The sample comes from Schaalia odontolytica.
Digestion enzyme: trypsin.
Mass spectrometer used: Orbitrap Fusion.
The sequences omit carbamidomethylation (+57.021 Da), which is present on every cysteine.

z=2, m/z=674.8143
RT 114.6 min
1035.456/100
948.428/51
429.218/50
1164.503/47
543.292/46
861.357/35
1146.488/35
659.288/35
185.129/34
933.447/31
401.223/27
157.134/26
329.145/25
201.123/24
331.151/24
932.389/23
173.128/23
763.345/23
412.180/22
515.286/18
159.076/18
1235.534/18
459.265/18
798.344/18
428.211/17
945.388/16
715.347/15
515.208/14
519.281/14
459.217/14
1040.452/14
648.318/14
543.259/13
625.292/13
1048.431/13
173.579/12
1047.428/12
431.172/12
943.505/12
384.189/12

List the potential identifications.
* LAESGQDESGLDK (confident, 99%)

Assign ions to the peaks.
1035.456 is y10; 948.428 is y9; 1164.503 is y11; 1146.488 is y11-H2O; 185.129 is b2; 157.134 is a2; 763.345 is y7; 1235.534 is y12; 519.281 is y5; 648.318 is y6

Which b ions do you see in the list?
b2.

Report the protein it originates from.
Ribosome-binding ATPase YchF (engD, A0A2X0UIY5), residues 253 to 265 (not unique: other genes encoding it, 1).

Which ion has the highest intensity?
m/z 1035.456 corresponds to y10, i.e. the last 10 residues (SGQDESGLDK), charge 1+.